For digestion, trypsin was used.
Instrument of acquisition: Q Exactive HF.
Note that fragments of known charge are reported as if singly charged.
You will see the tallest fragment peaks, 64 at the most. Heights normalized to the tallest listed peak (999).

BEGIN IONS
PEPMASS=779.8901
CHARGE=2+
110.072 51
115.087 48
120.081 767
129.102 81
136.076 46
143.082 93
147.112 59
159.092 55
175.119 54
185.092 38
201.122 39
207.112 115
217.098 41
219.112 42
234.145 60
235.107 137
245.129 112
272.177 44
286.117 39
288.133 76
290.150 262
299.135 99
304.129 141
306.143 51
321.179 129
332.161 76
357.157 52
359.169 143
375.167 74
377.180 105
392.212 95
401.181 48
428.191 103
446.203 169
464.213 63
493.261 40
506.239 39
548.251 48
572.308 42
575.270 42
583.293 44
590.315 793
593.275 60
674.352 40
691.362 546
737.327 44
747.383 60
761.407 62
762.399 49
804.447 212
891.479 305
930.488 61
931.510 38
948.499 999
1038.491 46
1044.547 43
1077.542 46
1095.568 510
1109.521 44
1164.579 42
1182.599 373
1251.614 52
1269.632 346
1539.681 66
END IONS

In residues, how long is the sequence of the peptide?
It has 16 residues.

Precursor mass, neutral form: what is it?
It is 1557.766 Da, since (m/z − 1.00728) × 2 gives that value.

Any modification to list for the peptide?
No, there is none to report.

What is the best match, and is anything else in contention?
{"AAFSSFGSITPTASSK": "99%"}

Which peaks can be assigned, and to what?
147.112 y1; 234.145 y2; 321.179 y3; 392.212 y4; 493.261 y5; 590.315 y6; 691.362 y7; 804.447 y8; 891.479 y9; 948.499 y10; 1095.568 y11; 1182.599 y12; 1269.632 y13; 143.082 b2; 290.150 b3; 377.180 b4; 464.213 b5; 129.102 y1-H2O; 572.308 y6-H2O; 930.488 y10-H2O; 583.293 y12-NH3++; 1251.614 y13-H2O; 359.169 b4-H2O; 446.203 b5-H2O; 593.275 b6-H2O; 737.327 b8-H2O; 115.087 a2; 201.122 internal SI; 207.112 internal FS-CO; 217.098 internal FS-H2O; 219.112 internal AF; 235.107 internal FS; 288.133 internal AFS-H2O; 306.143 internal AFS; 120.081 imm. F

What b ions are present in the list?
b2, b3, b4 and b5.

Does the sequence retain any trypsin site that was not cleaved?
No.

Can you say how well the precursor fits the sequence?
A theoretical m/z of 779.8910 puts the error at -1.2 ppm.

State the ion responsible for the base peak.
m/z 948.499 is due to y10, that is, the last 10 residues (GSITPTASSK), charge 1+.